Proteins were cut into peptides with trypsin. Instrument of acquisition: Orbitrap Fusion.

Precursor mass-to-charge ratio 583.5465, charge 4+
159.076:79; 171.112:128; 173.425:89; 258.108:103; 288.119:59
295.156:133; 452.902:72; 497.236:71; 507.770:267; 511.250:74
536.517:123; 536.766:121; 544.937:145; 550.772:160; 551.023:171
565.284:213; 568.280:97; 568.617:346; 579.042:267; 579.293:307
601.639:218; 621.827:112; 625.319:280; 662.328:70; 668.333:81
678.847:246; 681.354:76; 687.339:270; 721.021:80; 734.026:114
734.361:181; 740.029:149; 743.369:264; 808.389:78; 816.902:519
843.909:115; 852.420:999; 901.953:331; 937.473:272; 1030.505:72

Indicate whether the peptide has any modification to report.
No, none.

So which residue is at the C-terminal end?
Arginine, symbol R.

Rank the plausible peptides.
LGTGEAVAFENIDKAPEERER
Certainty: very high

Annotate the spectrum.
295.156 [y_4++]; 507.770 [y_8++]; 565.284 [y_9++]; 621.827 [y_10++]; 678.847 [y_11++]; 452.902 [y_11+++]; 743.369 [y_12++]; 816.902 [y_13++]; 544.937 [y_13+++]; 852.420 [y_14++]; 568.617 [y_14+++]; 901.953 [y_15++]; 601.639 [y_15+++]; 937.473 [y_16++]; 625.319 [y_16+++]; 668.333 [y_17+++]; 1030.505 [y_18++]; 687.339 [y_18+++]; 721.021 [y_19+++]; 740.029 [y_20+++]; 171.112 [b_2]; 734.361 [y_12-H2O++]; 808.389 [y_13-NH3++]; 843.909 [y_14-NH3++]; 511.250 [b_6-H2O]; 681.354 [b_8-H2O]; 579.042 [parent-H2O++++]; 579.293 [parent-NH3++++]; 159.076 [internal GT]; 258.108 [internal GEA]; 288.119 [internal TGE]